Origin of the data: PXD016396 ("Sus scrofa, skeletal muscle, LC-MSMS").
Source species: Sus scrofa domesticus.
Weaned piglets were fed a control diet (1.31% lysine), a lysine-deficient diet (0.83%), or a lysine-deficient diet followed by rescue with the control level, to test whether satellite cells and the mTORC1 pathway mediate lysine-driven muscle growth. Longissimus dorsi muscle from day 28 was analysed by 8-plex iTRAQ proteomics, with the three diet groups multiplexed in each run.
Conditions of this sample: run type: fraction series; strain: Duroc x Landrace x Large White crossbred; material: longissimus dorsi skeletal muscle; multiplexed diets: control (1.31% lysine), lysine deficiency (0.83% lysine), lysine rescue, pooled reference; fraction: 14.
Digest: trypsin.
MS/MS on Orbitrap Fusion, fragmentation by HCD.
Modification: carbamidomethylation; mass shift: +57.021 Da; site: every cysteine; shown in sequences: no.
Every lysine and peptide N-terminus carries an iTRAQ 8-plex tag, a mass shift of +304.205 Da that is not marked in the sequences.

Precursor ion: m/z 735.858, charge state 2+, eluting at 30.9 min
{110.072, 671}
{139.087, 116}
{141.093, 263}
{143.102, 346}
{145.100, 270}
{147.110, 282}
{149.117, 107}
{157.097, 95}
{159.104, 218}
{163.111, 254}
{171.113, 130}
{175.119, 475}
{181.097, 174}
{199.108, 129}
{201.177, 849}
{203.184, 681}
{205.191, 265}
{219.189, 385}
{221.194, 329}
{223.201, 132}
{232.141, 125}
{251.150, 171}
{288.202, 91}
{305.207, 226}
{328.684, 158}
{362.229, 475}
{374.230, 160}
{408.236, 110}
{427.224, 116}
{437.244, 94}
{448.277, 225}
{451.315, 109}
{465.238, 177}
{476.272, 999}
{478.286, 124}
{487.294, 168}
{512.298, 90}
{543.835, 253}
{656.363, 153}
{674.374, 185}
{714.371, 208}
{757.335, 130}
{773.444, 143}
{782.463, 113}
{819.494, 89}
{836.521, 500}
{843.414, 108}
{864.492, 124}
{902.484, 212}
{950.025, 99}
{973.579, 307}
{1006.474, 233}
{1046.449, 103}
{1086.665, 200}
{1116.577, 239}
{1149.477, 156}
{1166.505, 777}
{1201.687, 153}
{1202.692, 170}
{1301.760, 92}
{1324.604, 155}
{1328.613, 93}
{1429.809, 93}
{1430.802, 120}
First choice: CYEMASHLR, 99%
PTMs: only the fixed ones
Chemical formula: C55[13C]7H99N18[15N]O18S2
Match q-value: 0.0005
Ion assignments: immonium H 110.072, y1 175.119, y2 288.202, y3-NH3 408.236, a1 437.244, b1 465.238, y4 512.298, y6 714.371, b3 757.335, y7 843.414, y8 1006.474, b6 1046.449
Likely co-fragmented peptide: GNPTVEVDLHTAKGR, charge 3, m/z 734.75; its peaks: y2 232.141, b4 674.374, b5 773.444, y5 836.521, b6 902.484, y6 973.579, y7 1086.665, b8 1116.577, y8 1201.687, y10 1429.809